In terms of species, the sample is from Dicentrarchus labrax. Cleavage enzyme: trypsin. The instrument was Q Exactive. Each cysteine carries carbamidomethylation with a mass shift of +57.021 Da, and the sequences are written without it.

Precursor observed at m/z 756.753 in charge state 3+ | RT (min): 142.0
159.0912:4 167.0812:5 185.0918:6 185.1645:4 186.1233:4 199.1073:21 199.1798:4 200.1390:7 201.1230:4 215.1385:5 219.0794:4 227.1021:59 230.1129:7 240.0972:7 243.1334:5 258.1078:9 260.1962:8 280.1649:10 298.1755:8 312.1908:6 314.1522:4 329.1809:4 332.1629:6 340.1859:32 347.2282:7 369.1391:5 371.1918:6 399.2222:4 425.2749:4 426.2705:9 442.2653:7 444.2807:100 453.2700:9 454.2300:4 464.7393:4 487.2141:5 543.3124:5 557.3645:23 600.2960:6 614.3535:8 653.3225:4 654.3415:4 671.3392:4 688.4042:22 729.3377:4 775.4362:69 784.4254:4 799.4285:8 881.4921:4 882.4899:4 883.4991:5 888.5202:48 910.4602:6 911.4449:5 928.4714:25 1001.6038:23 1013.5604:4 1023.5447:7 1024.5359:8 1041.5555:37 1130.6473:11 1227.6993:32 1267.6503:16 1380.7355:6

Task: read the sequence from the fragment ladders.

The precursor is at m/z 756.753, its charge is 3+, and its neutral mass is 2267.237 Da.

y ions, from the C-terminus, starting at water plus a proton (19.018):
y2 260.1962: +241.1784 = a gap that could be K + L/I
y3 347.2282: +87.0320 = S
y4 444.2807: +97.0525 = P
y5 557.3645: +113.0838 = L/I
y6 688.4042: +131.0397 = M
y7 775.4362: +87.0320 = S
y8 888.5202: +113.0840 = L/I
y9 1001.6038: +113.0836 = L/I
y10 1130.6473: +129.0435 = E
y11 1227.6993: +97.0520 = P
Intact peptide (MH+) less the final y ion: 1040.55 = a gap, not read here

Reading the b ions from the N-terminus, with a proton (1.007) as the start:
b2 200.1390: +199.1317 = a gap that could be A + K
b3 329.1809: +129.0419 = E
b4 442.2653: +113.0844 = L/I
b5 543.3124: +101.0471 = T
b7 799.4285: +256.1161 = perhaps Q + Q
b8 928.4714: +129.0429 = E
b9 1041.5555: +113.0841 = L/I
b11 1267.6503: +226.0948 = a gap that could be E + P
b12 1380.7355: +113.0852 = L/I

What the steps support is [gap 199.1317]ELT[gap 256.1161]ELPELLSMLPS[gap 241.1784]; they leave the rest open. Each L may be isoleucine.

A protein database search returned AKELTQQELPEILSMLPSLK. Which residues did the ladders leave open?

199.1317: AK, 199.132 by calculation
256.1161: QQ, 256.117 by calculation
241.1784: LK, 241.179 by calculation
Calculated mass 2267.245 Da; observed 2267.237 Da.

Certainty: confident, 99%
Fragment ions: y2 260.1962 | y3 347.2282 | y4 444.2807 | y5 557.3645 | y6 688.4042 | y7 775.4362 | y8 888.5202 | y9 1001.6038 | y10 1130.6473 | y11 1227.6993 | y11^2 614.3535 | b2 200.1390 | b3 329.1809 | b4 442.2653 | b5 543.3124 | b7 799.4285 | b8 928.4714 | b8^2 464.7393 | b9 1041.5555 | b11 1267.6503 | b12 1380.7355 | y4-18 426.2705 | b6-17 654.3415 | b8-18 910.4602 | b8-17 911.4449 | b9-18 1023.5447 | b9-17 1024.5359 | a9 1013.5604 | PS-18 internal 167.0812 | PS internal 185.0918 | PE-28 internal 199.1073 | LS internal 201.1230 | LT internal 215.1385 | SM internal 219.0794 | PE internal 227.1021 | TQ internal 230.1129 | QE-18 internal 240.0972 | EL internal 243.1334 | QE internal 258.1078 | LPS-18 internal 280.1649 | LPS internal 298.1755 | LSM-18 internal 314.1522 | LSM internal 332.1629 | ELP internal 340.1859 | QEL internal 371.1918 | LPEI internal 453.2700 | TQQE internal 487.2141 | PEILSM internal 671.3392